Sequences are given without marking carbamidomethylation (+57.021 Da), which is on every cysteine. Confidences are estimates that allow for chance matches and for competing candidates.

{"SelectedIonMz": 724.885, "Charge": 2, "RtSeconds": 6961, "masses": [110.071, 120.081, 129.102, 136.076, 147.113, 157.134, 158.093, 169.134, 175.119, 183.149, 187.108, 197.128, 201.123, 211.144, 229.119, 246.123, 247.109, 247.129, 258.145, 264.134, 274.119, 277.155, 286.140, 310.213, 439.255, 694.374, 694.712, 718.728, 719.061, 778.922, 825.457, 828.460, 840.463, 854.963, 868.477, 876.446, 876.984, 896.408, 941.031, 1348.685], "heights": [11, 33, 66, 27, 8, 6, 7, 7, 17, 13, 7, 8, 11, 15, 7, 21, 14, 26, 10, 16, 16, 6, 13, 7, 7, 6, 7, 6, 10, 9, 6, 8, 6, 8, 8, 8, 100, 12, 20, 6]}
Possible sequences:
- YLQTALEGLGGVID [0.60]
Measured neutral mass: 1447.755 Da
What each peak is: immonium Y 136.076, y2-H2O 229.119, y2 247.129, b2 277.155, b8 876.446

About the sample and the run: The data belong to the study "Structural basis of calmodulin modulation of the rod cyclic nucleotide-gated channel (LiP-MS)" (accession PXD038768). Source organism: Bos taurus. Conditions of this sample: material: rod outer segment membranes. The digest was prepared with trypsin. Spectra were recorded on Orbitrap Exploris 480 using HCD fragmentation.